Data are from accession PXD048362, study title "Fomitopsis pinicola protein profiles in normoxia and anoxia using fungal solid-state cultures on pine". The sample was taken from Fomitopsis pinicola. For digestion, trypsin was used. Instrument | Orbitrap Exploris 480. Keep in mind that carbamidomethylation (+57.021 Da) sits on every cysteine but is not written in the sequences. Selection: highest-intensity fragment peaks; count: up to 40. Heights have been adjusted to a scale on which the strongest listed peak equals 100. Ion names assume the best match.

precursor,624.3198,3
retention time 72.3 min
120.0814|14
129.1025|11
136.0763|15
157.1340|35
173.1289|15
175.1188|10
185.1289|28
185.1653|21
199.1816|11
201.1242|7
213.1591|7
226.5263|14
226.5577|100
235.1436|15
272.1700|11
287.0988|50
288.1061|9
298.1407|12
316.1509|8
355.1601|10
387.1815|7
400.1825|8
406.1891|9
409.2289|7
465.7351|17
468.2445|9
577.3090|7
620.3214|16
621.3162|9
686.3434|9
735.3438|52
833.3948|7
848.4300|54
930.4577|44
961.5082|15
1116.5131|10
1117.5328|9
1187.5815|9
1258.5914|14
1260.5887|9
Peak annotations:
  175.1188 y1 +R
  272.1700 y2 +P
  409.2289 y3 +H
  686.3434 y5 +NY
  833.3948 y6 +F
  930.4577 y7 +P
  465.7351 y7++
  1116.5131 y9 +GE
  1187.5815 y10 +A
  1258.5914 y11 +A
  185.1289 b2 +AL
  157.1340 a2
  298.1407 int. IDS-H2O
  316.1509 int. IDS
  355.1601 int. AGEP
  120.0814 F immonium
  136.0763 Y immonium
Peptide candidates: {"ALIDSIAAGEPFNYHPR": "99%"}
Elemental formula: C85H127N23O25; Error: +0.1 ppm; Intensity explained: 36%; Protein: dynamin GTPase (FOMPIDRAFT_1023297, S8FT84); Position in protein: 640-656
Probably co-isolated: DGNLLDTLCAR (2+, m/z 624.31): b3 287.0988, b4 400.1825, y3 406.1891, y5 620.3214, y6 735.3438, y7 848.4300, y8 961.5082